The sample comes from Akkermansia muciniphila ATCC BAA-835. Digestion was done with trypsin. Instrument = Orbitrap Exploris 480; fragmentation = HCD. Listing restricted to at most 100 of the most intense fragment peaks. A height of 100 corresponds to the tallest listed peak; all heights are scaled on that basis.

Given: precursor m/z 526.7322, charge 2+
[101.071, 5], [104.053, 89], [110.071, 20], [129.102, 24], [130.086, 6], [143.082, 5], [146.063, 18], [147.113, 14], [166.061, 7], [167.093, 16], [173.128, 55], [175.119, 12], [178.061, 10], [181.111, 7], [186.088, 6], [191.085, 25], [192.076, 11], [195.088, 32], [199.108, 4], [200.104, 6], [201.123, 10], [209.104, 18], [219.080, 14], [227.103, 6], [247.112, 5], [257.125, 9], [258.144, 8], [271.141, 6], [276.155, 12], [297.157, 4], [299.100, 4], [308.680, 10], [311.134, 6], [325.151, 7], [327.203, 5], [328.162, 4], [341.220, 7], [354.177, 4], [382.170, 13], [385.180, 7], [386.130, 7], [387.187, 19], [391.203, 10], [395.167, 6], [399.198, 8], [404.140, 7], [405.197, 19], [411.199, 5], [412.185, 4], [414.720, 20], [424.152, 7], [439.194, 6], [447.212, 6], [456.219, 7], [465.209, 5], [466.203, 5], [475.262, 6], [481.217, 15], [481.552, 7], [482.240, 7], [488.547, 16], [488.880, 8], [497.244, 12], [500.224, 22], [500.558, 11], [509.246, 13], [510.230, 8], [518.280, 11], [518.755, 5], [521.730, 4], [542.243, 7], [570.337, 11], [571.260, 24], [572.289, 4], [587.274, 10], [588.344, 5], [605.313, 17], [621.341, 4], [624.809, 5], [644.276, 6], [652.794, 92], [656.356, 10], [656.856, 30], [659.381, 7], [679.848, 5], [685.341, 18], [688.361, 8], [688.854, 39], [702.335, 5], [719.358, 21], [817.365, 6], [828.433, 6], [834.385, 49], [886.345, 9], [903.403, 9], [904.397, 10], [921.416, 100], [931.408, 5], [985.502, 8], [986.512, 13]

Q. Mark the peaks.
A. 147.113 -> y1, 276.155 -> y2, 405.197 -> y3, 518.280 -> y4, 605.313 -> y5, 719.358 -> y6, 834.385 -> y7, 921.416 -> y8, 219.080 -> b2, 129.102 -> y1-H2O, 130.086 -> y1-NH3, 258.144 -> y2-H2O, 387.187 -> y3-H2O, 702.335 -> y6-NH3, 817.365 -> y7-NH3, 903.403 -> y8-H2O, 904.397 -> y8-NH3, 191.085 -> a2, 404.140 -> int(SDNS), 104.053 -> imm M

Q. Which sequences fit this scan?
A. MSDNSIEEK
Confidence: very high

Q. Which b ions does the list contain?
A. b2.

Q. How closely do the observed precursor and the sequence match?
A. With a calculated m/z of 526.7319, the error comes to +0.6 ppm.